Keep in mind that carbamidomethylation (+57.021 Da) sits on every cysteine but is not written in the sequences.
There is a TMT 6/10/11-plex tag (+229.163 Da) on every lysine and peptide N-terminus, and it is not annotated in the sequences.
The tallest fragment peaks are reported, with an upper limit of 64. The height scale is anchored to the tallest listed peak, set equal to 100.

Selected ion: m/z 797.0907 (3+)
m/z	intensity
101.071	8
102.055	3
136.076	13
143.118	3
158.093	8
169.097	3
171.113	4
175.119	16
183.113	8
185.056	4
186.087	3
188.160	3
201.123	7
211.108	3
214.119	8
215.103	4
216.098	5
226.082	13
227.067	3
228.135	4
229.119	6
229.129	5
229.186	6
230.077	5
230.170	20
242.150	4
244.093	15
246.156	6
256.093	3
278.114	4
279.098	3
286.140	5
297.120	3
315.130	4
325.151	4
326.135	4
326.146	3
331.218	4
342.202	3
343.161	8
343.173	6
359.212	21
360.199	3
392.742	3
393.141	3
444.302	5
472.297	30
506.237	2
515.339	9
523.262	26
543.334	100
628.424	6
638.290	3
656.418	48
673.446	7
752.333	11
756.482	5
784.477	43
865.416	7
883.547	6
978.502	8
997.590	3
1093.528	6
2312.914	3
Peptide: ELAIQVNEAVDLLNDYNAR
Posterior probability: 0.99
Modifications: only the fixed ones | Chemical formula: C101[13C]4H170N27[15N]O35 | Precursor mass error: +0.6 ppm | Share of listed intensity explained: 91% | Backbone bonds with an ion: 16 of 18 | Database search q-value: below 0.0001 | Residues the ladder does not order: E8-V10
What each peak is: 101.071 immonium Q | 102.055 immonium E | 136.076 immonium Y | 143.118 internal AV-CO | 158.093 y1-NH3 | 171.113 internal AV | 175.119 y1 | 186.087 internal NA | 201.123 internal DL-CO | 214.119 internal VN | 215.103 internal VD | 216.098 internal NE-CO | 226.082 internal NE-H2O | 228.135 internal QV | 229.119 internal DL | 229.129 y2-NH3 | 230.077 internal ND | 230.170 tag ion | 242.150 internal IQ | 244.093 internal NE | 246.156 y2 | 278.114 internal YN | 279.098 internal DY | 286.140 internal AVD | 297.120 internal NEA-H2O | 315.130 internal NEA | 325.151 internal VNE-H2O | 331.218 a1 | 342.202 internal DLL | 343.161 internal VNE | 343.173 y3-NH3 | 359.212 b1 | 360.199 y3 | 393.141 internal NDY | 444.302 a2 | 472.297 b2 | 506.237 y4-NH3 | 515.339 a3 | 523.262 y4 | 543.334 b3 | 628.424 a4 | 638.290 y5 | 656.418 b4 | 752.333 y6 | 756.482 a5 | 784.477 b5 | 865.416 y7 | 883.547 b6 | 978.502 y8 | 997.590 b7 | 1093.528 y9

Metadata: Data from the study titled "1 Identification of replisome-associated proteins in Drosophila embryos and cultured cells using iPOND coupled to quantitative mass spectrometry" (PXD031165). The sample under study is from Drosophila melanogaster. Sample conditions: material: whole embryos; time: 3-5 h after egg laying (post-MZT); extract: iPOND streptavidin pull-down of EdU-labelled nascent chromatin; multiplexed conditions: EdU pulse and thymidine chase replicates. Protease for the digest: trypsin. Peptide fragmentation: HCD.